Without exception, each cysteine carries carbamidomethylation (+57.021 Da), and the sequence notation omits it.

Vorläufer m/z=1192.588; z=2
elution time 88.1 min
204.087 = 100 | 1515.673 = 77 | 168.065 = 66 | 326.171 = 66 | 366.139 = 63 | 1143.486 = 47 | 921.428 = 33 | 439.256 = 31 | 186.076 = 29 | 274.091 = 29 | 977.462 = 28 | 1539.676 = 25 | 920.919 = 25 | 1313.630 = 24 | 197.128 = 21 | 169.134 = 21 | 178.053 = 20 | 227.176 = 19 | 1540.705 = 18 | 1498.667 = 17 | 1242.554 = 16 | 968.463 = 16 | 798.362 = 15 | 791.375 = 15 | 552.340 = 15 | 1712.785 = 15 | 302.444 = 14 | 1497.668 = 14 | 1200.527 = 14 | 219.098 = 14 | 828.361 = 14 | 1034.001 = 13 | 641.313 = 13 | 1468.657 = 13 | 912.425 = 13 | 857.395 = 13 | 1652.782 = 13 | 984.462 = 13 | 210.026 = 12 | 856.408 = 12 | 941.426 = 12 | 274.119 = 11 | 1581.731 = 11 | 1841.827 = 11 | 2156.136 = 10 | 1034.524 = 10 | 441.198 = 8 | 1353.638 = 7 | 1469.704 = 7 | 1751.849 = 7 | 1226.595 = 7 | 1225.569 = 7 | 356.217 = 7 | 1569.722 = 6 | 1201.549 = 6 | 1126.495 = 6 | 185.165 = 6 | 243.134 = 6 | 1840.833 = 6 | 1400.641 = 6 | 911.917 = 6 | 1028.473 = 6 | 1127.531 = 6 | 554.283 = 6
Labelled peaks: 1515.673 b13 | 326.171 int. PVE | 921.428 b16++ isotope | 439.256 int. PVEL | 977.462 b17++ | 920.919 b16++ | 1313.630 b11 | 1498.667 b13-H2O isotope | 968.463 b17-H2O++ | 552.340 int. PVELL | 1497.668 b13-H2O | 1200.527 b10 | 219.098 y2 | 1034.001 b18++ | 912.425 b16-H2O++ isotope | 984.462 b8 | 856.408 b15++ | 274.119 b2 | 1841.827 b16 isotope | 441.198 int. DPVE | 356.217 int. ELL | 1840.833 b16 | 1400.641 b12 | 911.917 b16-H2O++
Sequence: SWVPHTFESELSDPVELLVAE
ID confidence: 0.99
Mods: none
Formula: C109H162N24O36
Matched intensity: 39%
Bonds covered: 11 of 20
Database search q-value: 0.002
Protein match: Alpha-1B-glycoprotein (A1BG, P04217)
Protein positions: 474-494
Neutral mass: 2383.161 Da
Cleavage: one end was not made by the enzyme
Order taken from the database: S1-W2, V3-E8, S9-E10, P14-V15, A20-E21

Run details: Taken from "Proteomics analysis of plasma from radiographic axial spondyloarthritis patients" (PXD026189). The sample was obtained from Homo sapiens. Sample conditions: material: depleted plasma; treatment: adalimumab; clinical group: axial spondyloarthritis, non-responder. Proteolysis was carried out with trypsin. Instrument used: Q Exactive HF.